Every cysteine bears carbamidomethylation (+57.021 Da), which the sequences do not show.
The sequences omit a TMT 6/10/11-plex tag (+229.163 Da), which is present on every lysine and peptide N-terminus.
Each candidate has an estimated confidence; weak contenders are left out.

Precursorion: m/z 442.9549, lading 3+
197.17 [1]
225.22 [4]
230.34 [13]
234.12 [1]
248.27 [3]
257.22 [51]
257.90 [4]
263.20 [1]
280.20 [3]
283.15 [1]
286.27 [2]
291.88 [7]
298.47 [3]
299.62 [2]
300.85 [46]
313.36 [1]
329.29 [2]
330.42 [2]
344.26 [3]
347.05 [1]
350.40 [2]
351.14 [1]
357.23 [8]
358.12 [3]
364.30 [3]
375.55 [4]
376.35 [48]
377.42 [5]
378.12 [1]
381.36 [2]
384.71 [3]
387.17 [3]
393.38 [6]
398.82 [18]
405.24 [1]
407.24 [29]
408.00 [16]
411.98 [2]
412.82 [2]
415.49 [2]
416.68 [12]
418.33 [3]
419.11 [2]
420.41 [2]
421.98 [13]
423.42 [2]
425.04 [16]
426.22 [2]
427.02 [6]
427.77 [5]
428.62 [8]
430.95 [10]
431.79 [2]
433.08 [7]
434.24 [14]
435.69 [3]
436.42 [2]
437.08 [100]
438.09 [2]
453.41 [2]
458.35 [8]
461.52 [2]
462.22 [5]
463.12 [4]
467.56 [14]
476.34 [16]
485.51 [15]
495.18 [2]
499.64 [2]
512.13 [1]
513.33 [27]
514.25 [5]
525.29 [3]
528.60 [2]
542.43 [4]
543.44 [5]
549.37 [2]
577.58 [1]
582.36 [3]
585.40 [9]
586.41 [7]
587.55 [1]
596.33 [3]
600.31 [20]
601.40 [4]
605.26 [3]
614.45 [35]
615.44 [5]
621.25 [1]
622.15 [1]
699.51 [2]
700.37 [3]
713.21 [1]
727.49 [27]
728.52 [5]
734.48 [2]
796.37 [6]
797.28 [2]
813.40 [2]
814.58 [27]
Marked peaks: [(257.22, "y2++"), (300.85, "y3++"), (329.29, "b1+"), (357.23, "y4++"), (364.30, "b5++"), (376.35, "y1+"), (377.42, "y1+ M+1"), (398.82, "b6-H2O++"), (434.24, "y6-H2O++"), (437.08, "prec-H2O+++"), (467.56, "b7-H2O++"), (476.34, "b7++"), (513.33, "y2+"), (514.25, "y2+ M+1"), (543.44, "b3+"), (582.36, "y3-H2O+"), (600.31, "y3+"), (601.40, "y3+ M+1"), (614.45, "b4+"), (615.44, "b4+ M+1"), (727.49, "b5+"), (728.52, "b5+ M+1"), (814.58, "b6+")]
Proposed peptide: VLTALSHK (confidence 98%)
Formula: C55[13C]8H109N13[15N]2O15 | Theoretical neutral mass: 1325.8437 Da | Error: -0.6 ppm | Share of listed intensity explained: 60% | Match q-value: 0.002 | Protein match: SH2 domain-containing protein 3C (Sh2d3c, Q9QZS8) | Protein positions: 837-844 | Stretches of unproven order: L2-T3

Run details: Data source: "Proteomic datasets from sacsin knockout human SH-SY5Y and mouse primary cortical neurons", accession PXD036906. The specimen is from Mus musculus. The peptides result from digestion with trypsin. Acquired with CID fragmentation. Expect fragment mass errors of up to 0.5 m/z.